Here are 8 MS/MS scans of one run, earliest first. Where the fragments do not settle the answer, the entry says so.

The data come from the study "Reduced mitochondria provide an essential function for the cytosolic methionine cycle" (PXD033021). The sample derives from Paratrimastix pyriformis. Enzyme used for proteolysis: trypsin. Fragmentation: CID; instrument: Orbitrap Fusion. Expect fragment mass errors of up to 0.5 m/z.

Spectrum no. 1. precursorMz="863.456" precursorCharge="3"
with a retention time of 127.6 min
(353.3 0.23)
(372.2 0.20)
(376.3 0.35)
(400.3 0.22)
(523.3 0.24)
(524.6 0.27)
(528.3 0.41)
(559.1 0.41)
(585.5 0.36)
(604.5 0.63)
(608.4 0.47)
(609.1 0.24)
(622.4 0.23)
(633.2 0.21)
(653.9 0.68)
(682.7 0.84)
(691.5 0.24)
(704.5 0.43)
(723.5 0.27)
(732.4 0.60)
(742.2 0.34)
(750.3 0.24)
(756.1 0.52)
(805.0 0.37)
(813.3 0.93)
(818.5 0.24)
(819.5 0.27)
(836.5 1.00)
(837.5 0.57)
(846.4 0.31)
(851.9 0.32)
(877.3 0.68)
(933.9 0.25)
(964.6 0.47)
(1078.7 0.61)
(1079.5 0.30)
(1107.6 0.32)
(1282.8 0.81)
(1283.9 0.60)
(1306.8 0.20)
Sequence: (+229.16)-AHALTLPNC(+57.02)VGFNTN(-17.03)GWFK(+229.16) (0.65)
Measured neutral mass: 2587.346 Da
Matched peaks:
(353.3 0.23) = b5-H2O++
(372.2 0.20) = unassigned
(376.3 0.35) = y1
(400.3 0.22) = unassigned
(523.3 0.24) = y2
(524.6 0.27) = b8++
(528.3 0.41) = unassigned
(559.1 0.41) = unassigned
(585.5 0.36) = unassigned
(604.5 0.63) = b9++
(608.4 0.47) = unassigned
(609.1 0.24) = unassigned
(622.4 0.23) = b4
(633.2 0.21) = y9-H2O++ or y9-NH3++
(653.9 0.68) = b10++
(682.7 0.84) = b11++
(691.5 0.24) = y10++ or y3-H2O
(704.5 0.43) = unassigned
(723.5 0.27) = b5
(732.4 0.60) = unassigned
(742.2 0.34) = unassigned
(750.3 0.24) = unassigned
(756.1 0.52) = b12++
(805.0 0.37) = unassigned
(813.3 0.93) = b13++
(818.5 0.24) = b6-H2O
(819.5 0.27) = y12-H2O++ or b6-NH3
(836.5 1.00) = b6
(837.5 0.57) = b6 isotope
(846.4 0.31) = unassigned
(851.9 0.32) = unassigned
(877.3 0.68) = y13++
(933.9 0.25) = y14++
(964.6 0.47) = y6
(1078.7 0.61) = y7
(1079.5 0.30) = y7 isotope
(1107.6 0.32) = unassigned
(1282.8 0.81) = y9
(1283.9 0.60) = y9 isotope
(1306.8 0.20) = b10

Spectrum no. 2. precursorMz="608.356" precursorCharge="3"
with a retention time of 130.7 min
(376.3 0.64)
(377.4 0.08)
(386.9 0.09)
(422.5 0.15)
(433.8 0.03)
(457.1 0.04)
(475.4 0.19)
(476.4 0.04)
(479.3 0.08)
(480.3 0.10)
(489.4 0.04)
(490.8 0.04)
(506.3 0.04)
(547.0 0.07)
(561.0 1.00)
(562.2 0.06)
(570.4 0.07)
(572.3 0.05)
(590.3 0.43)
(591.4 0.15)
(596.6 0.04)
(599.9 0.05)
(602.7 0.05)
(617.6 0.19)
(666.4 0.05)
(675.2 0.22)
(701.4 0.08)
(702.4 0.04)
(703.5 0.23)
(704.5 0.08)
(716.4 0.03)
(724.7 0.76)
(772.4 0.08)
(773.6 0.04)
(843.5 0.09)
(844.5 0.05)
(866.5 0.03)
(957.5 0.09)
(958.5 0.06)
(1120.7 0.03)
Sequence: (+229.16)-NLIMAANYLDVK(+229.16) (0.99)
Measured neutral mass: 1822.046 Da; Cleavage: one end was not made by the enzyme
Matched peaks:
(376.3 0.64) = y1
(377.4 0.08) = y1 isotope
(386.9 0.09) = b5++
(422.5 0.15) = b6++
(433.8 0.03) = y5++
(457.1 0.04) = unassigned
(475.4 0.19) = y2
(476.4 0.04) = y2 isotope
(479.3 0.08) = b7++
(480.3 0.10) = unassigned
(489.4 0.04) = unassigned
(490.8 0.04) = y6++
(506.3 0.04) = unassigned
(547.0 0.07) = unassigned
(561.0 1.00) = b8++
(562.2 0.06) = unassigned
(570.4 0.07) = b3
(572.3 0.05) = y3-H2O
(590.3 0.43) = y3
(591.4 0.15) = y3 isotope
(596.6 0.04) = unassigned
(599.9 0.05) = unassigned
(602.7 0.05) = unassigned
(617.6 0.19) = b9++
(666.4 0.05) = unassigned
(675.2 0.22) = b10++ or y10-H2O++
(701.4 0.08) = b4
(702.4 0.04) = b4 isotope
(703.5 0.23) = y4
(704.5 0.08) = y4 isotope
(716.4 0.03) = unassigned
(724.7 0.76) = b11++
(772.4 0.08) = b5
(773.6 0.04) = b5 isotope
(843.5 0.09) = b6
(844.5 0.05) = b6 isotope
(866.5 0.03) = y5
(957.5 0.09) = b7
(958.5 0.06) = b7 isotope
(1120.7 0.03) = b8

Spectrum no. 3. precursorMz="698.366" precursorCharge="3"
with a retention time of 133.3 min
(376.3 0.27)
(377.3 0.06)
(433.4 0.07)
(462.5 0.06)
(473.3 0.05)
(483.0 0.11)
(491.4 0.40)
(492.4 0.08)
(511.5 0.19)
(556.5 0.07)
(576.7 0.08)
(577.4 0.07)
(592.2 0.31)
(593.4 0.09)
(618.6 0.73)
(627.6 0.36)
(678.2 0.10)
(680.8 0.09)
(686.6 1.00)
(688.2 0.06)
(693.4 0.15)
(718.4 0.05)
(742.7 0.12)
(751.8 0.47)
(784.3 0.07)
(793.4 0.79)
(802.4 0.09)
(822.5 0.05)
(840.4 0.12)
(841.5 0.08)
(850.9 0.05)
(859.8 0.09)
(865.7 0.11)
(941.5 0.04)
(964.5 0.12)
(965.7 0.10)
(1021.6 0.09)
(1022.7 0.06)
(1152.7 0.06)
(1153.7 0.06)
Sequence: (+229.16)-C(+57.02)LTNFVGMTFTTDK(+229.16) (0.99)
Measured neutral mass: 2092.076 Da; Cleavage: one end was not made by the enzyme
Matched peaks:
(376.3 0.27) = y1
(377.3 0.06) = y1 isotope
(433.4 0.07) = unassigned
(462.5 0.06) = unassigned
(473.3 0.05) = y2-H2O
(483.0 0.11) = b6++
(491.4 0.40) = y2
(492.4 0.08) = y2 isotope
(511.5 0.19) = b7++
(556.5 0.07) = y8-H2O++
(576.7 0.08) = b8++
(577.4 0.07) = unassigned
(592.2 0.31) = y3
(593.4 0.09) = y3 isotope
(618.6 0.73) = b9-H2O++
(627.6 0.36) = b9++
(678.2 0.10) = unassigned
(680.8 0.09) = unassigned
(686.6 1.00) = unassigned
(688.2 0.06) = unassigned
(693.4 0.15) = y4
(718.4 0.05) = b4
(742.7 0.12) = unassigned
(751.8 0.47) = b11++
(784.3 0.07) = unassigned
(793.4 0.79) = unassigned
(802.4 0.09) = unassigned
(822.5 0.05) = y5-H2O
(840.4 0.12) = y5
(841.5 0.08) = unassigned
(850.9 0.05) = unassigned
(859.8 0.09) = b13++
(865.7 0.11) = unassigned
(941.5 0.04) = y6
(964.5 0.12) = b6
(965.7 0.10) = unassigned
(1021.6 0.09) = b7
(1022.7 0.06) = b7 isotope
(1152.7 0.06) = b8
(1153.7 0.06) = b8 isotope

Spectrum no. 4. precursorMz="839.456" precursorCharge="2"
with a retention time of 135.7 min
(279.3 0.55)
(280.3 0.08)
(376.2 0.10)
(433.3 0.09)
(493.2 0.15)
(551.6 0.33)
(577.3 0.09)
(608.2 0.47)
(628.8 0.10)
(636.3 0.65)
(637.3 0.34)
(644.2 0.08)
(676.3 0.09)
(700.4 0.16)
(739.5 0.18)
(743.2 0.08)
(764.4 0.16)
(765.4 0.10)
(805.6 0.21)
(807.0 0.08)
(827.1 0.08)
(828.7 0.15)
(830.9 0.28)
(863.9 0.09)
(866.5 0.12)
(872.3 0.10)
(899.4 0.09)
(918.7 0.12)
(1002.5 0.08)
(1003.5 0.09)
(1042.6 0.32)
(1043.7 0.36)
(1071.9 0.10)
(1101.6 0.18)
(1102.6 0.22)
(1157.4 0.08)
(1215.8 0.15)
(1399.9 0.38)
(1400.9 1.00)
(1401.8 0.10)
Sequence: (+229.16)-SFTAPPTAVLGQPY (0.80)
Measured neutral mass: 1676.897 Da
Matched peaks:
(279.3 0.55) = y2
(280.3 0.08) = unassigned
(376.2 0.10) = unassigned
(433.3 0.09) = unassigned
(493.2 0.15) = unassigned
(551.6 0.33) = unassigned
(577.3 0.09) = y5
(608.2 0.47) = unassigned
(628.8 0.10) = unassigned
(636.3 0.65) = b4
(637.3 0.34) = b4 isotope
(644.2 0.08) = unassigned
(676.3 0.09) = y6
(700.4 0.16) = unassigned
(739.5 0.18) = unassigned
(743.2 0.08) = unassigned
(764.4 0.16) = unassigned
(765.4 0.10) = unassigned
(805.6 0.21) = unassigned
(807.0 0.08) = unassigned
(827.1 0.08) = unassigned
(828.7 0.15) = unassigned
(830.9 0.28) = unassigned
(863.9 0.09) = unassigned
(866.5 0.12) = unassigned
(872.3 0.10) = unassigned
(899.4 0.09) = unassigned
(918.7 0.12) = unassigned
(1002.5 0.08) = b8
(1003.5 0.09) = unassigned
(1042.6 0.32) = y10
(1043.7 0.36) = unassigned
(1071.9 0.10) = unassigned
(1101.6 0.18) = b9
(1102.6 0.22) = unassigned
(1157.4 0.08) = unassigned
(1215.8 0.15) = unassigned
(1399.9 0.38) = b12
(1400.9 1.00) = unassigned
(1401.8 0.10) = unassigned

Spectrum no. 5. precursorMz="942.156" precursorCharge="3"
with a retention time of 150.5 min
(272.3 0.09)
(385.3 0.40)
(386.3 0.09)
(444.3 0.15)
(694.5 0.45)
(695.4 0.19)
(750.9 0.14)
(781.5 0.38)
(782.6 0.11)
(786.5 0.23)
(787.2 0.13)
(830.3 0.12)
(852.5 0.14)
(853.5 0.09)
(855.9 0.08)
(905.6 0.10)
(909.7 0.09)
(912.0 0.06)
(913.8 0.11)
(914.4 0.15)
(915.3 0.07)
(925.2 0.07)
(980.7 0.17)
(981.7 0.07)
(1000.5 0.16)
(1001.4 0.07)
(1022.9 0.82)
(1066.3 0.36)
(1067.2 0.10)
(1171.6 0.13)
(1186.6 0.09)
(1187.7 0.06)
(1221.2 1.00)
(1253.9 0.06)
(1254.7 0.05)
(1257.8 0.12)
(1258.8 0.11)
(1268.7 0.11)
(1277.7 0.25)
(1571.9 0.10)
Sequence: (+229.16)-DVPQMAEWAGDAASSVQASPLVLPR (0.90)
Measured neutral mass: 2823.446 Da
Matched peaks:
(272.3 0.09) = y2
(385.3 0.40) = y3
(386.3 0.09) = y3 isotope
(444.3 0.15) = b2
(694.5 0.45) = y6
(695.4 0.19) = y6 isotope
(750.9 0.14) = b12++
(781.5 0.38) = y7
(782.6 0.11) = y7 isotope
(786.5 0.23) = b13++
(787.2 0.13) = unassigned
(830.3 0.12) = b14++
(852.5 0.14) = y8
(853.5 0.09) = unassigned
(855.9 0.08) = unassigned
(905.6 0.10) = unassigned
(909.7 0.09) = unassigned
(912.0 0.06) = unassigned
(913.8 0.11) = unassigned
(914.4 0.15) = b16-H2O++ or b16-NH3++
(915.3 0.07) = unassigned
(925.2 0.07) = unassigned
(980.7 0.17) = y9
(981.7 0.07) = y9 isotope
(1000.5 0.16) = b7
(1001.4 0.07) = b7 isotope
(1022.9 0.82) = b18++
(1066.3 0.36) = b19++
(1067.2 0.10) = unassigned
(1171.6 0.13) = unassigned
(1186.6 0.09) = b8
(1187.7 0.06) = b8 isotope
(1221.2 1.00) = unassigned
(1253.9 0.06) = y12
(1254.7 0.05) = y12 isotope
(1257.8 0.12) = unassigned
(1258.8 0.11) = unassigned
(1268.7 0.11) = unassigned
(1277.7 0.25) = unassigned
(1571.9 0.10) = b13

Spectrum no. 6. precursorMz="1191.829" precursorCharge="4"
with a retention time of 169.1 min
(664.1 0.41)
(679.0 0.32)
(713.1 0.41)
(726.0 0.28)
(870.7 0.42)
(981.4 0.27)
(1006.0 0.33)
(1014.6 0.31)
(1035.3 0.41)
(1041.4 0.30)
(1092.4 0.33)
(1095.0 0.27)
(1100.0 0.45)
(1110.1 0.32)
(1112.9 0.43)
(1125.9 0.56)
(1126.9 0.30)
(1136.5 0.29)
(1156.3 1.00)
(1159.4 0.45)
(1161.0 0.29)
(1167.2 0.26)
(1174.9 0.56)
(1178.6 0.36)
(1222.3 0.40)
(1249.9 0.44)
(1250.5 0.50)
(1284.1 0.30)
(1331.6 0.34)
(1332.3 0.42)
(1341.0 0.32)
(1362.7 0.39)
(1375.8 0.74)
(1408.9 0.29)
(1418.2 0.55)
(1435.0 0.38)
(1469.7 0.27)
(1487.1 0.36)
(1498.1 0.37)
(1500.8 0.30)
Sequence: (+229.16)-NQLVSLSEQQLVDC(+57.02)ATSYGNEGC(+57.02)NGGLMTEGIQYVIDN(+0.98)K(+229.16) (0.30) or (+229.16)-NQLVSLSEQQLVDC(+57.02)ATSYGNEGC(+57.02)N(+0.98)GGLMTEGIQYVIDNK(+229.16) (0.10) or (+229.16)-NQLVSLSEQQLVDC(+57.02)ATSYGNEGC(+57.02)NGGLMTEGIQ(+0.98)YVIDNK(+229.16) (0.05)
Positional isomers that this scan does not fully resolve.
Measured neutral mass: 4763.287 Da
Matched peaks (first sequence):
(664.1 0.41) = unassigned
(679.0 0.32) = unassigned
(713.1 0.41) = unassigned
(726.0 0.28) = unassigned
(870.7 0.42) = unassigned
(981.4 0.27) = y6
(1006.0 0.33) = unassigned
(1014.6 0.31) = unassigned
(1035.3 0.41) = unassigned
(1041.4 0.30) = unassigned
(1092.4 0.33) = unassigned
(1095.0 0.27) = unassigned
(1100.0 0.45) = unassigned
(1110.1 0.32) = unassigned
(1112.9 0.43) = unassigned
(1125.9 0.56) = unassigned
(1126.9 0.30) = unassigned
(1136.5 0.29) = unassigned
(1156.3 1.00) = unassigned
(1159.4 0.45) = unassigned
(1161.0 0.29) = unassigned
(1167.2 0.26) = unassigned
(1174.9 0.56) = unassigned
(1178.6 0.36) = unassigned
(1222.3 0.40) = unassigned
(1249.9 0.44) = unassigned
(1250.5 0.50) = y21++
(1284.1 0.30) = unassigned
(1331.6 0.34) = y22++
(1332.3 0.42) = unassigned
(1341.0 0.32) = unassigned
(1362.7 0.39) = unassigned
(1375.8 0.74) = unassigned
(1408.9 0.29) = y10
(1418.2 0.55) = unassigned
(1435.0 0.38) = unassigned
(1469.7 0.27) = b11
(1487.1 0.36) = unassigned
(1498.1 0.37) = unassigned
(1500.8 0.30) = unassigned

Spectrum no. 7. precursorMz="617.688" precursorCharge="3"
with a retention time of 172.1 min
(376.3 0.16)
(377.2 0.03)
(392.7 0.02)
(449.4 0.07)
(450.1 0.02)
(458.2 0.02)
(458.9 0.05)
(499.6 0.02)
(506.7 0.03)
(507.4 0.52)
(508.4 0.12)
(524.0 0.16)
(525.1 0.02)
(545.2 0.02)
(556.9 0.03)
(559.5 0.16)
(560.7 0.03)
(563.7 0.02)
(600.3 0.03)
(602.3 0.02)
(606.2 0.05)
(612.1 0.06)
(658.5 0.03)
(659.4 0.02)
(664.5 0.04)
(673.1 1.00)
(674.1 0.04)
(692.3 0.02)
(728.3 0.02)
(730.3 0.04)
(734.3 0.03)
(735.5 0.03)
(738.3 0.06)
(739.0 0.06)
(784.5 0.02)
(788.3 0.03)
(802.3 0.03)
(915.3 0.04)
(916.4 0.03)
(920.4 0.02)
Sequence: (+229.16)-N(+0.98)SILGSIMANIMK(+229.16) (0.95)
Measured neutral mass: 1850.042 Da
Matched peaks:
(376.3 0.16) = y1
(377.2 0.03) = y1 isotope
(392.7 0.02) = unassigned
(449.4 0.07) = unassigned
(450.1 0.02) = unassigned
(458.2 0.02) = b7++
(458.9 0.05) = unassigned
(499.6 0.02) = unassigned
(506.7 0.03) = unassigned
(507.4 0.52) = y2
(508.4 0.12) = y2 isotope
(524.0 0.16) = b8++
(525.1 0.02) = unassigned
(545.2 0.02) = b3
(556.9 0.03) = unassigned
(559.5 0.16) = b9++
(560.7 0.03) = unassigned
(563.7 0.02) = unassigned
(600.3 0.03) = unassigned
(602.3 0.02) = y3-H2O
(606.2 0.05) = unassigned
(612.1 0.06) = unassigned
(658.5 0.03) = b4
(659.4 0.02) = b4 isotope
(664.5 0.04) = unassigned
(673.1 1.00) = b11++
(674.1 0.04) = unassigned
(692.3 0.02) = unassigned
(728.3 0.02) = unassigned
(730.3 0.04) = unassigned
(734.3 0.03) = y4
(735.5 0.03) = unassigned
(738.3 0.06) = unassigned
(739.0 0.06) = unassigned
(784.5 0.02) = unassigned
(788.3 0.03) = unassigned
(802.3 0.03) = b6
(915.3 0.04) = unassigned
(916.4 0.03) = unassigned
(920.4 0.02) = unassigned

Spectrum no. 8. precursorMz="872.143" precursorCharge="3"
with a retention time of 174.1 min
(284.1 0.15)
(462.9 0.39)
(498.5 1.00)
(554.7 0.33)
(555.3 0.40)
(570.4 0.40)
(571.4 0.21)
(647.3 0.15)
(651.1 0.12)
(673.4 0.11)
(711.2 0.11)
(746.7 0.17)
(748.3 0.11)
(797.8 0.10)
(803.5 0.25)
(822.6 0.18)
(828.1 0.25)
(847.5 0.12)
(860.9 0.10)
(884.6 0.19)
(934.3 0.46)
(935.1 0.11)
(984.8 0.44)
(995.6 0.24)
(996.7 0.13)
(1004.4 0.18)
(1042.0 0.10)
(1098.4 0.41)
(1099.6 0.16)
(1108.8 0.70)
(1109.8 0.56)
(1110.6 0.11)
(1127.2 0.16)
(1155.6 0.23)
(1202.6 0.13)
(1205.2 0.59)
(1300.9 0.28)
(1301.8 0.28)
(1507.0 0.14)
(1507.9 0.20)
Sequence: (+229.16)-AVAVPADAALPTGGAYLVTGGLGGVGM (0.60)
Measured neutral mass: 2613.407 Da
Matched peaks:
(284.1 0.15) = unassigned
(462.9 0.39) = b8++
(498.5 1.00) = b9++
(554.7 0.33) = unassigned
(555.3 0.40) = unassigned
(570.4 0.40) = b4
(571.4 0.21) = unassigned
(647.3 0.15) = y8
(651.1 0.12) = unassigned
(673.4 0.11) = b13-H2O++
(711.2 0.11) = b14++
(746.7 0.17) = b15++
(748.3 0.11) = y9
(797.8 0.10) = unassigned
(803.5 0.25) = unassigned
(822.6 0.18) = unassigned
(828.1 0.25) = b16++
(847.5 0.12) = y10
(860.9 0.10) = unassigned
(884.6 0.19) = b17++
(934.3 0.46) = b18++
(935.1 0.11) = unassigned
(984.8 0.44) = b19++
(995.6 0.24) = b9
(996.7 0.13) = b9 isotope
(1004.4 0.18) = unassigned
(1042.0 0.10) = b21++
(1098.4 0.41) = b22++
(1099.6 0.16) = unassigned
(1108.8 0.70) = b10
(1109.8 0.56) = b10 isotope
(1110.6 0.11) = unassigned
(1127.2 0.16) = unassigned
(1155.6 0.23) = b24++
(1202.6 0.13) = unassigned
(1205.2 0.59) = unassigned
(1300.9 0.28) = unassigned
(1301.8 0.28) = unassigned
(1507.0 0.14) = y17
(1507.9 0.20) = unassigned